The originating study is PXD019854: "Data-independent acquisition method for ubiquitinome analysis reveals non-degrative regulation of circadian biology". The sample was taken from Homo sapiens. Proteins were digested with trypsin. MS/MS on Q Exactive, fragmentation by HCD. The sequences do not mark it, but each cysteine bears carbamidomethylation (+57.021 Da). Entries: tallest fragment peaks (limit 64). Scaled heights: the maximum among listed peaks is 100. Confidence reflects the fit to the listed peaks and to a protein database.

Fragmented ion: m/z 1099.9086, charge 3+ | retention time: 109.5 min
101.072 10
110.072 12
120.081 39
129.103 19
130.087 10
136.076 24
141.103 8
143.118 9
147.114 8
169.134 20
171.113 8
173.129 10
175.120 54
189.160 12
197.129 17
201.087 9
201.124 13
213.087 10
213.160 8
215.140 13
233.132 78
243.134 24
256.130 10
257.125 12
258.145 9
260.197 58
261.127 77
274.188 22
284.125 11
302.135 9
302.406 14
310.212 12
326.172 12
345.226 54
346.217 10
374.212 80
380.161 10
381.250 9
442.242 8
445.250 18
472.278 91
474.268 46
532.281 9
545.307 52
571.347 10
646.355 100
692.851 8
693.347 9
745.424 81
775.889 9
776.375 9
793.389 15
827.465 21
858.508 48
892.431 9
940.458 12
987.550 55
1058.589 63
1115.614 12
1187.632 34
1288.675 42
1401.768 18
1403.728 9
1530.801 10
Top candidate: M(ox)ILASNFFK(gg)GAASSVLELTEAELVTAEAVR, probability 0.99
Modifications: oxidation on M1 and a diglycine remnant of ubiquitin on K9
Formula: C145H237N37O48S
Monoisotopic mass: 3296.6962 Da
Precursor error: +2.3 ppm
Share of listed intensity explained: 73%
Bond coverage: 20 of 29
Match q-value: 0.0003
Observed mass: 3296.704 Da
Matched peaks:
646.355  y6+
745.424  y7+
374.212  b3+
233.132  a2+
261.127  b2+
1058.589  y10+
987.550  y9+
175.120  y1+
345.226  y3+
545.307  y5+
858.508  y8+
474.268  y4+
1288.675  y12+
120.081  immonium F
1187.632  y11+
243.134  int LE
274.188  y2+
1401.768  y13+
445.250  b4+
197.129  b2-CH4SO+
793.389  b7+
201.124  int VT
215.140  int LT
310.212  b3-CH4SO+
940.458  b8+
284.125  int TEA-H2O
1530.801  y14+
346.217  a3+
173.129  int VT-CO
201.087  int EA
1403.728  b26-H2O++
381.250  b4-CH4SO+
143.118  int AV-CO
302.135  int TEA
532.281  b5+
442.242  int K(gg)GAA
213.160  int VL
171.113  int AV